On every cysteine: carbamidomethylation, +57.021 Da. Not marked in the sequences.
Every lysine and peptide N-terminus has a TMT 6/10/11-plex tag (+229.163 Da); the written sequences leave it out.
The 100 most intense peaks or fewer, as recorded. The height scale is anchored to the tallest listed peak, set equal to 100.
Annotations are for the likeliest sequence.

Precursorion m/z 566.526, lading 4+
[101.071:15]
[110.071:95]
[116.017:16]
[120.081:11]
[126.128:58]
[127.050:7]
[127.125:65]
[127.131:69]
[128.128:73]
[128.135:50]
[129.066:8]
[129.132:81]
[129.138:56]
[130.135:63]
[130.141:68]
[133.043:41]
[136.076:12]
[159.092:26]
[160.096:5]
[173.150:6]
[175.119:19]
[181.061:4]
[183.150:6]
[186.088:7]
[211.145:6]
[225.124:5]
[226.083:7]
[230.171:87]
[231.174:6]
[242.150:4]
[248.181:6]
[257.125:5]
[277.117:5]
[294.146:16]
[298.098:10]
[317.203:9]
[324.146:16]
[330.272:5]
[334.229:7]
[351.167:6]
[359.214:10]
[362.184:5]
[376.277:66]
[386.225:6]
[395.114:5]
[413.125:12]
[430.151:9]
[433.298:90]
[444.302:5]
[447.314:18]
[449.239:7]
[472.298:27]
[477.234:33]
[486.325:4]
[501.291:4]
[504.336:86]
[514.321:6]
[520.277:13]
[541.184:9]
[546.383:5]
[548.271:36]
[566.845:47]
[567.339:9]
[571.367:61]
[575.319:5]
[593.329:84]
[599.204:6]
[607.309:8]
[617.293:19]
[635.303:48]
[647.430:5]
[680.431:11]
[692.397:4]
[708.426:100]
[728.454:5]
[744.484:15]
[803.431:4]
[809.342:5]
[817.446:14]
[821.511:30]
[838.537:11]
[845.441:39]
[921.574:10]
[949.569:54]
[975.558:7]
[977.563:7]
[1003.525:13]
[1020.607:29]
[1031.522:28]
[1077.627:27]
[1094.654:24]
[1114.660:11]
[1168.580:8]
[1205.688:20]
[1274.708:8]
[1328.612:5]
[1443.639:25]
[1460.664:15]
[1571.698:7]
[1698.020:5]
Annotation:
y1 +K 376.277
y2 +G 433.298
y3 +C 593.329
y4 +V 692.397
b1 +S 317.203
b2 +C 477.234
b3 +A 548.271
b4 +S 635.303
b6 +PL 845.441
b7 +W 1031.522
b8 +H 1168.580
b9 +C 1328.612
b10 +D 1443.639
b11 +Q 1571.698
y3-H2O 575.319
y5-NH3 803.431
b4-H2O 617.293
a2 449.239
a3 520.277
a4 607.309
a6 817.446
a7 1003.525
HCD internal 413.125
HCDQ internal 541.184
WHCD internal 599.204
PLWHCD internal 809.342
Imm-Q 101.071
Imm-H 110.071
Imm-C(cam) 133.043
Imm-W 159.092
tag ion 230.171
tag reporter 126.128
tag reporter 127.125
tag reporter 127.131
tag reporter 128.128
tag reporter 128.135
tag reporter 129.132
tag reporter 129.138
tag reporter 130.135
tag reporter 130.141
Imm-W isotope 160.096
tag ion isotope 231.174
Best hit: SCASPLWHCDQVCGK (very high)
Modified residues: only the fixed ones | Calculated monoisotopic mass: 2262.0750 Da | Explained intensity: 62% | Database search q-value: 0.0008 | Protein: NF-X1-type zinc finger protein NFXL1 (NFXL1, Q6ZNB6) | Residues: 353-367 | Protein's organism: Homo sapiens | Observed mass: 2262.075 Da | Residues the ladder does not order: P5-L6

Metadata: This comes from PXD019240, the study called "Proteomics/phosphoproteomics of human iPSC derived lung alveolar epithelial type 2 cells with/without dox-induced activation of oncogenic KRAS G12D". The sample originates from Homo sapiens. Digest: trypsin. The mass spectrometer used for acquisition was Q Exactive HF-X. These are deconvoluted peaks, so an ion of higher charge, the precursor included, can appear at its 1+ m/z.